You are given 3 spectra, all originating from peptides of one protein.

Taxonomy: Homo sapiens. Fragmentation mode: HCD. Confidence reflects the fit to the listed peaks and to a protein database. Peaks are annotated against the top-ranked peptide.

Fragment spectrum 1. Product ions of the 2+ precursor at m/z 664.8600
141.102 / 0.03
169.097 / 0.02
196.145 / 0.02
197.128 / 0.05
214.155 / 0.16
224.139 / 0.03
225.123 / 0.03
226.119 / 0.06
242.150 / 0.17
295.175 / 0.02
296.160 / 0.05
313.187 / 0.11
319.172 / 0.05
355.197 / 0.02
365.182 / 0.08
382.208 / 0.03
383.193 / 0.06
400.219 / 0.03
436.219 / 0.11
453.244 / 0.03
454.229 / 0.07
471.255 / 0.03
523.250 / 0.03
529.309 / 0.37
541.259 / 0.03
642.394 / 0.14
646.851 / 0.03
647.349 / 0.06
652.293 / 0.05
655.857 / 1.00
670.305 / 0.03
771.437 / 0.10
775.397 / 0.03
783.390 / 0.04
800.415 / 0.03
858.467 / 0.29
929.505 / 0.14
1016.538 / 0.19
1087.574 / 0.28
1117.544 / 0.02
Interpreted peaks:
- a(2), 214.155
- b(2)-18, 224.139
- b(2)-17, 225.123
- b(2), 242.150
- b(3)-18, 295.175
- b(3)-17, 296.160
- b(3), 313.187
- y(3), 319.172
- int PLGS, 355.197
- b(4)-18, 382.208
- b(4)-17, 383.193
- b(4), 400.219
- b(5)-18, 453.244
- b(5)-17, 454.229
- b(5), 471.255
- y(5), 529.309
- b(6)-17, 541.259
- y(6), 642.394
- prec-18(2+), 655.857
- b(7)-17, 670.305
- y(7), 771.437
- b(8)-17, 783.390
- b(8), 800.415
- y(8), 858.467
- y(9), 929.505
- y(10), 1016.538
- y(11), 1087.574
Possible peptides:
* QLASASELPLGSR, 99%

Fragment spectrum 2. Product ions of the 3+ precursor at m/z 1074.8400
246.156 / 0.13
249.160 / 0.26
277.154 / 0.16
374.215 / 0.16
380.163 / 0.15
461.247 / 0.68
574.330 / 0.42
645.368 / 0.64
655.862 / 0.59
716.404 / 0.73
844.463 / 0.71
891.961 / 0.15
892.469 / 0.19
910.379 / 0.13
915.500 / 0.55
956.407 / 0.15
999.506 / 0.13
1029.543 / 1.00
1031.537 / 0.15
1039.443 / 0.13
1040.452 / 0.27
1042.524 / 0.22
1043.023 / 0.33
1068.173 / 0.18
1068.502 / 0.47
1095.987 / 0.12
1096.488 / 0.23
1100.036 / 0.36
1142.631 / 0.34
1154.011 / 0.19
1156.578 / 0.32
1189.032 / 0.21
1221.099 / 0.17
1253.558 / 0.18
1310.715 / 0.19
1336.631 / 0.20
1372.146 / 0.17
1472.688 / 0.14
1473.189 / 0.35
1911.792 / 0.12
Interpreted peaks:
- y(2), 246.156
- y(3), 374.215
- y(4), 461.247
- y(5), 574.330
- y(6), 645.368
- y(13)(2+), 655.862
- y(7), 716.404
- y(8), 844.463
- y(17)(2+), 891.961
- y(17)(2+) 13C, 892.469
- y(9), 915.500
- y(10), 1029.543
- y(20)(2+), 1042.524
- y(20)(2+) 13C, 1043.023
- y(21)(2+), 1100.036
- y(11), 1142.631
- y(22)(2+), 1156.578
- y(23)(2+), 1221.099
- y(13), 1310.715
Possible peptides:
* YC(cam)VAC(cam)QELDSDVDKDNPALNAQAALSQAR, 90%

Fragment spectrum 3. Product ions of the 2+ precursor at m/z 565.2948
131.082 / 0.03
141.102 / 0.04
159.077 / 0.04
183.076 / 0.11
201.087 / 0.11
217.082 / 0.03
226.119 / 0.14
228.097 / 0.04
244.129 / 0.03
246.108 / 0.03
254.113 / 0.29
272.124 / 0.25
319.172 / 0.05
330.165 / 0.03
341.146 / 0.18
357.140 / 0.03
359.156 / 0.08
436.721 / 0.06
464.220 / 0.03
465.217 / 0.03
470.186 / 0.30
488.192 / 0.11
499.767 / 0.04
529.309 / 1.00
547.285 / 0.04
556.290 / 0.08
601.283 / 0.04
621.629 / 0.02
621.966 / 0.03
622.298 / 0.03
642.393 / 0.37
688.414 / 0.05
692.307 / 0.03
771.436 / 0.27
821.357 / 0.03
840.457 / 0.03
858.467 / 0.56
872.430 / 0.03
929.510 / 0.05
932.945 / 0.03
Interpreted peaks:
- int SA-28, 131.082
- int SA, 159.077
- b(2)-18, 183.076
- b(2), 201.087
- int SE, 217.082
- int SAS-18, 228.097
- a(3), 244.129
- int SAS, 246.108
- b(3)-18, 254.113
- b(3), 272.124
- y(3), 319.172
- int SEL, 330.165
- b(4)-18, 341.146
- b(4), 359.156
- b(5)-18, 470.186
- y(10)-18(2+), 499.767
- y(5), 529.309
- prec-18(2+), 556.290
- b(6), 601.283
- y(6), 642.393
- y(7), 771.436
- y(8)-18, 840.457
- y(8), 858.467
- y(9), 929.510
Possible peptides:
* (ac)-ASASELPLGSR, 99%

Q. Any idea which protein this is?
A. Protein ZNRD2 (ZNRD2, O60232).

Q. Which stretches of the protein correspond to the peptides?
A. YCVACQELDSDVDKDNPALNAQAALSQAR (69-97), QLASASELPLGSR (100-112), ASASELPLGSR (102-112).

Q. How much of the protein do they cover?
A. Of the 199 residues in the protein, the peptides cover 42, or 21%.